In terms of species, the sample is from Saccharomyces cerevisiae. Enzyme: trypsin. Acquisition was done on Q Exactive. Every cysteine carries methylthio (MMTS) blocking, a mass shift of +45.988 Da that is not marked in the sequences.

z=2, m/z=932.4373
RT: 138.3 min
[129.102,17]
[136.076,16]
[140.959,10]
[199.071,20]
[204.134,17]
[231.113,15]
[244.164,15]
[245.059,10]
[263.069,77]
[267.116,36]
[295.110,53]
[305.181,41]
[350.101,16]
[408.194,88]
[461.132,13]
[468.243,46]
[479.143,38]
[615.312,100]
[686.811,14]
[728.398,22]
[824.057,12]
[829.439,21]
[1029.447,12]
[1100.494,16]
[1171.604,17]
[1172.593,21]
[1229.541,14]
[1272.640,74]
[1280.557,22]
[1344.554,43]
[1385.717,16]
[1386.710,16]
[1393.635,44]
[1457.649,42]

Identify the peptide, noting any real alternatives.
M(ox)DSELTDNLTIFYTGK
Confidence: 99%
Lower-ranked matches: nothing close

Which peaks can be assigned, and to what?
129.102 (y_1-H2O+), 136.076 (immonium Y), 199.071 (b_2-CH4SO+), 204.134 (y_2+), 245.059 (b_2-H2O+), 263.069 (b_2+), 305.181 (y_3+), 350.101 (b_3+), 461.132 (b_4-H2O+), 468.243 (y_4+), 479.143 (b_4+), 615.312 (y_5+), 728.398 (y_6+), 829.439 (y_7+), 1171.604 (y_10+), 1272.640 (y_11+), 1385.717 (y_12+), 1386.710 (y_12+ isotope)

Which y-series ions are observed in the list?
y2, y3, y4, y5, y6, y7, y10, y11 and y12.

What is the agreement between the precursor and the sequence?
Using the theoretical m/z of 932.4377, one obtains an error of -0.4 ppm.

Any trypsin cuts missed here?
Missed sites: 0.